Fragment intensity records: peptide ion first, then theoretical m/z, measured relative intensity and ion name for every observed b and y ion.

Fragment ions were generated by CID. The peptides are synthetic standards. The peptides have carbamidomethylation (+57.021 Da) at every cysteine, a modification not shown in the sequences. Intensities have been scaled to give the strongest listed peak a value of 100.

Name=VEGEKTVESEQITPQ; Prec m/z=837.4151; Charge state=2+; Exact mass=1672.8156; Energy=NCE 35
'244.1292','15' "y2"
'345.1768','20' "y3"
'415.1823','2' "b4"
'458.2609','2' "y4"
'543.2773','2' "b5"
'586.3195','8' "y5"
'608.7882','3' "b11^2"
'644.3250','5' "b6"
'665.3303','4' "b12^2"
'715.3621','21' "y6"
'723.3596','7' "y13^2"
'743.3934','10' "b7"
'764.3805','12' "b14^2"
'787.8809','3' "y14^2"
'802.3941','10' "y7"
'872.4360','20' "b8"
'931.4367','7' "y8"
'959.4680','5' "b9"
'1030.5051','2' "y9"
'1088.5106','14' "b10"
'1131.5529','2' "y10"
'1216.5692','9' "b11"
'1259.6478','2' "y11"
'1329.6532','46' "b12"
'1430.7009','100' "b13"
//

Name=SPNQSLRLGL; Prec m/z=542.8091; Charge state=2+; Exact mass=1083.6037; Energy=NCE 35
'185.0921','9' "b2"
'189.1234','11' "y2"
'286.2000','4' "y5^2"
'299.1350','10' "b3"
'302.2074','21' "y3"
'329.7159','4' "y6^2"
'392.2090','15' "b7^2"
'393.7452','13' "y7^2"
'427.1936','30' "b4"
'448.7511','27' "b8^2"
'450.7667','49' "y8^2"
'458.3085','54' "y4"
'477.2618','62' "b9^2"
'499.2931','76' "y9^2"
'514.2256','25' "b5"
'571.3926','40' "y5"
'627.3097','8' "b6"
'658.4246','100' "y6"
'783.4108','41' "b7"
'786.4832','36' "y7"
'896.4948','15' "b8"
'900.5261','30' "y8"
'953.5163','9' "b9"
//

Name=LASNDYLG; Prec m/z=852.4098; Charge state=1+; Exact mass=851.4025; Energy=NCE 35
'386.2034','2' "b4"
'501.2303','16' "b5"
'581.2566','2' "y5"
'664.2937','60' "b6"
'668.2886','13' "y6"
'739.3257','3' "y7"
'777.3777','100' "b7"
//